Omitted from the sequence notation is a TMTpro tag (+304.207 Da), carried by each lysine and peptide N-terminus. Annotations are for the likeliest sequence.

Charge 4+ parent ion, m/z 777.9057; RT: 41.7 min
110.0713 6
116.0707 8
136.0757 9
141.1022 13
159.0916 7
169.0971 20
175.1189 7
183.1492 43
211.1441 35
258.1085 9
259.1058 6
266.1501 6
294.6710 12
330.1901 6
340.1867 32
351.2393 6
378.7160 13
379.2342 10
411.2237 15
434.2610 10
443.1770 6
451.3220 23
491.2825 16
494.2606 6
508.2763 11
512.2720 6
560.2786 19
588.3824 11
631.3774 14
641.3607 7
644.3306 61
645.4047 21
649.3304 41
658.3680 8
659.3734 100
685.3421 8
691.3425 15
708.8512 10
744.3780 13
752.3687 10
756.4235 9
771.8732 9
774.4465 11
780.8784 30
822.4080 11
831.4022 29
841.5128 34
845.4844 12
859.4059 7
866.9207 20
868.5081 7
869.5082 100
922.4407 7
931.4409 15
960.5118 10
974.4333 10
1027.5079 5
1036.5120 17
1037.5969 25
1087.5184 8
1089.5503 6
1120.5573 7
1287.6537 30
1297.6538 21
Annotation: 451.3220 y1 | 588.3824 y2 | 645.4047 y3 | 774.4465 y4 | 845.4844 y5 | 960.5118 y6 | 1089.5503 y7 | 1287.6537 y9 | 644.3306 y9(2+) | 708.8512 y10(2+) | 752.3687 y11(2+) | 780.8784 y12(2+) | 831.4022 y13(2+) | 866.9207 y14(2+) | 931.4409 y15(2+) | 1036.5120 y17(2+) | 691.3425 y17(3+) | 1120.5573 y19(2+) | 434.2610 b1 | 491.2825 b2 | 659.3734 b4 | 756.4235 b5 | 869.5082 b6 | 1037.5969 b8 | 771.8732 y12-H2O(2+) | 922.4407 y15-H2O(2+) | 1027.5079 y17-H2O(2+) | 641.3607 b4-H2O | 631.3774 a4 | 841.5128 a6 | 141.1022 int(PA-CO) | 169.0971 int(PA) | 183.1492 int(PI-CO) | 211.1441 int(PI) | 258.1085 int(AEG) | 266.1501 int(PAP) | 340.1867 int(PLE) | 379.2342 int(PAPI) | 411.2237 int(APLE) | 443.1770 int(PTED) | 508.2763 int(PAPLE) | 512.2720 int(PLEAT) | 110.0713 imm. H
Sequence: EGPAPIPAPLEATGSEPTEDAEGHK
Chance of being right: 0.99
Elemental formula: C123[13C]14H216N30[15N]4O47
Matched intensity: 79%
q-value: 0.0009
Source protein: Na(+)/H(+) exchange regulatory cofactor NHE-RF3 (Pdzk1, Q9JIL4)
Protein positions: 351-375
Protein's organism: Mus musculus
Neutral mass: 3107.594 Da
Order not fixed by the main ion series: P3-A4, P7-A8, P9-L10, P17-T18

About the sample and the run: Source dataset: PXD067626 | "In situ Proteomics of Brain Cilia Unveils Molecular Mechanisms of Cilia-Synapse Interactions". The sample derives from Mus musculus. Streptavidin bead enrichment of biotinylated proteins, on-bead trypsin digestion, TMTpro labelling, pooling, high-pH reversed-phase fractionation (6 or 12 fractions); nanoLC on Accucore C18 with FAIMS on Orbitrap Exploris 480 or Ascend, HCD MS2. Sample conditions: extract: streptavidin-enriched biotinylated proteins; fraction: fraction 3. The proteins were cleaved with trypsin. Fragmented by HCD.